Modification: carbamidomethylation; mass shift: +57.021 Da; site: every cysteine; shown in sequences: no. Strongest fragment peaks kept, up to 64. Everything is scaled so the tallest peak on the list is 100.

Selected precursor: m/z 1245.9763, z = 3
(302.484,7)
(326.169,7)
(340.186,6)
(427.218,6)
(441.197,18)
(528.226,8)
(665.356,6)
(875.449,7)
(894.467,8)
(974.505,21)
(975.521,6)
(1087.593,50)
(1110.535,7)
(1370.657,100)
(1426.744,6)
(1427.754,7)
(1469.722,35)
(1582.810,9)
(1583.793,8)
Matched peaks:
* 665.356 = y5+
* 894.467 = y7+ +TQ
* 1110.535 = y9+ +SE
* 1370.657 = y11+ +PY
* 1469.722 = y12+ +V
* 1582.810 = y13+ +I
* 875.449 = b9+
* 974.505 = b10+ +V
* 1087.593 = b11+ +L
* 1426.744 = b14+ +PLE
* 326.169 = internal-PLD
* 340.186 = internal-PLE
* 427.218 = internal-PLES
* 441.197 = internal-PDLD
* 528.226 = internal-PDLDS
* 1427.754 = b14+ M+1
Candidates:
#1 LHGGPLDGQVLPLESPDLDSLIVPYSETQVVYER, 0.90
Chemical formula: C168H263N41O55
Precursor mass error: +0.7 ppm
Matched intensity: 94%
Cleavages seen: 10 of 33
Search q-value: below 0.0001

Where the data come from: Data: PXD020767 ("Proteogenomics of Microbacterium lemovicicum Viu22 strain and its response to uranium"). The sample was obtained from Microbacterium sp. LEw-1055. Recorded for this sample: strain: Viu22. Protease for the digest: trypsin. Acquisition instrument: Q Exactive HF.